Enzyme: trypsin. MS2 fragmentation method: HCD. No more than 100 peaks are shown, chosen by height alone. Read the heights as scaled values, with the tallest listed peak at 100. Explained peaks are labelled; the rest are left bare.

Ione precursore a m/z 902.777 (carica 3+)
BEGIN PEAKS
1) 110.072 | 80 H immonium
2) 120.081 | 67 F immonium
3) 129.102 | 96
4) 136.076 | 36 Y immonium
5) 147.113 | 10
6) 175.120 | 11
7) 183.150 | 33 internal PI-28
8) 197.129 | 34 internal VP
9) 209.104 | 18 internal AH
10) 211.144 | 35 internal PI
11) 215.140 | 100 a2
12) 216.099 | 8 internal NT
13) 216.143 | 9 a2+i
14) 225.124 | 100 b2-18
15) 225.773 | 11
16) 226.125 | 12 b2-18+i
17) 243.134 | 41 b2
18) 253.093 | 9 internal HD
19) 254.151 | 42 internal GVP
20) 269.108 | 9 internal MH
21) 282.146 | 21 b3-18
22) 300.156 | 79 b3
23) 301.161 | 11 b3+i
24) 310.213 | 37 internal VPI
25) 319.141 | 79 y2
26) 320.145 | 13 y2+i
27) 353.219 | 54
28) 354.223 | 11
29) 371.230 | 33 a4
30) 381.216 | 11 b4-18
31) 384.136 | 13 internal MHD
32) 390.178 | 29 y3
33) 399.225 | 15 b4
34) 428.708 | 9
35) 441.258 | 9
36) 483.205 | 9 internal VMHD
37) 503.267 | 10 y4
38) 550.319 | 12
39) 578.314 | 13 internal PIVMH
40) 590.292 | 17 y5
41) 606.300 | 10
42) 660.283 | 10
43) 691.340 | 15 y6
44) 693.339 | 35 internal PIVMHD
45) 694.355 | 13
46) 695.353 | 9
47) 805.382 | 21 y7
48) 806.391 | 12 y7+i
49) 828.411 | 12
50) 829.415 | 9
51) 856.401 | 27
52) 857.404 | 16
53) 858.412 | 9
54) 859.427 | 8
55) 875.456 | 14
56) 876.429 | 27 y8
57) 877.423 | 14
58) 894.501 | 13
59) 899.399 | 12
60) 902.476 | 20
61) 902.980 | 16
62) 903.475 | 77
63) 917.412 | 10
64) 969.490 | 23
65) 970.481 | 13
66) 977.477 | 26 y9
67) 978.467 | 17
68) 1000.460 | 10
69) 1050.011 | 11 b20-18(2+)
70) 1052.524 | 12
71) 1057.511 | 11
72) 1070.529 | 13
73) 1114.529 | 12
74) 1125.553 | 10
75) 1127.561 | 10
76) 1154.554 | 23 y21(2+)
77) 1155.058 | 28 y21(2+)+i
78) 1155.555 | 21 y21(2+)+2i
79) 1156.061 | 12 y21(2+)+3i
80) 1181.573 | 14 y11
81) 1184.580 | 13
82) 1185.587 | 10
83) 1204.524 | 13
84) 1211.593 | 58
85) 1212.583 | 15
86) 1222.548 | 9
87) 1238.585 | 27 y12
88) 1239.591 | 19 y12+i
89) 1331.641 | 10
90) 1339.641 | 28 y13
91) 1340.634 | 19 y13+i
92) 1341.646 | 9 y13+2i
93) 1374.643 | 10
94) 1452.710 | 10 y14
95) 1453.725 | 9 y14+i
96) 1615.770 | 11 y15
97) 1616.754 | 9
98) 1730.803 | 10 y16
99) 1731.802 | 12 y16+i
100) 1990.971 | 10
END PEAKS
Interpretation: ELGVPIVMHDYLTGGFTANTSLAHY [high]
Formula: C123H184N30O37S
Share of listed intensity explained: 64%
Backbone bonds with an ion: 17 of 24
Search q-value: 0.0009
Neutral mass: 2705.309 Da
Termini: one end was not made by the enzyme
Residues the ladder does not order: E1-L2, P5-H9, G15-F16, H24-Y25